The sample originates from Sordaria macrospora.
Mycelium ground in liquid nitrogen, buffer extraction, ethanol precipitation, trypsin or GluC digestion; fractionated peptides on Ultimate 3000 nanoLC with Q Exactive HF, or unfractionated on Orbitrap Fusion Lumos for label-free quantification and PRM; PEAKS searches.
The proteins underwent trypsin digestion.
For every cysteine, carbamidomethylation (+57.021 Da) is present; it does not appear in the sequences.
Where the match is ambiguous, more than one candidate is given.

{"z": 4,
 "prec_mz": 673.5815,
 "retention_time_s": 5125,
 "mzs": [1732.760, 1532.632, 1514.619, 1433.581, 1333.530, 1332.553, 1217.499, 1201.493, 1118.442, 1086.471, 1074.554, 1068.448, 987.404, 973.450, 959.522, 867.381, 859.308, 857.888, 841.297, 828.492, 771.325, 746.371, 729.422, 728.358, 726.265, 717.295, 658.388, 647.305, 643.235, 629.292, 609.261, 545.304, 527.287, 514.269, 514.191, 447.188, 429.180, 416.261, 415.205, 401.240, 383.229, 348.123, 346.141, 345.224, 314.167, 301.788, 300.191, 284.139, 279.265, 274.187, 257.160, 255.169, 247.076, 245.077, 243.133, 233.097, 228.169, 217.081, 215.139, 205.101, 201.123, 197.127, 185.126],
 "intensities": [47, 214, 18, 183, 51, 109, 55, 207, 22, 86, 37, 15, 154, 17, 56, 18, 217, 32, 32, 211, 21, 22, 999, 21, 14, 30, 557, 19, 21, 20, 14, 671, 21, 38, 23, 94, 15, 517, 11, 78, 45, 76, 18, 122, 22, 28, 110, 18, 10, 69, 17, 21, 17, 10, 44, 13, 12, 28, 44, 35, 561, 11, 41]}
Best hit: SIVTMDVKPWDDETDMVALEAAVR 99%
Elemental formula: C116H187N29O40S2
Share of listed intensity explained: 74%
Bonds covered: 14 of 23
Protein match: Elongation factor 1-beta (SMACR_07431, A0A8S8ZQ80)
Observed mass: 2690.297 Da
Order not shown by the fragments: S1-I2, M5-D6, K8-T14, V23-R24
Fragment assignments:
201.123 → b2
205.101 → TM-CO internal
215.139 → LE-CO internal
217.081 → TD internal
228.169 → VK internal
233.097 → TM internal
243.133 → LE internal
245.077 → DE internal
247.076 → MD internal
257.160 → y2-NH3
274.187 → y2
284.139 → PW internal
300.191 → b3
345.224 → y3
346.141 → MDV internal
348.123 → TMD internal
383.229 → b4-H2O
401.240 → b4
416.261 → y4
447.188 → VTMD internal
514.191 → PWDD internal
514.269 → b5-H2O
527.287 → y5-H2O
545.304 → y5
629.292 → b6-H2O
643.235 → PWDDE internal
647.305 → b6
658.388 → y6
728.358 → b7-H2O
729.422 → y7
746.371 → b7
828.492 → y8
857.888 → b15-H2O^2+
959.522 → y9
1074.554 → y10
1732.760 → b15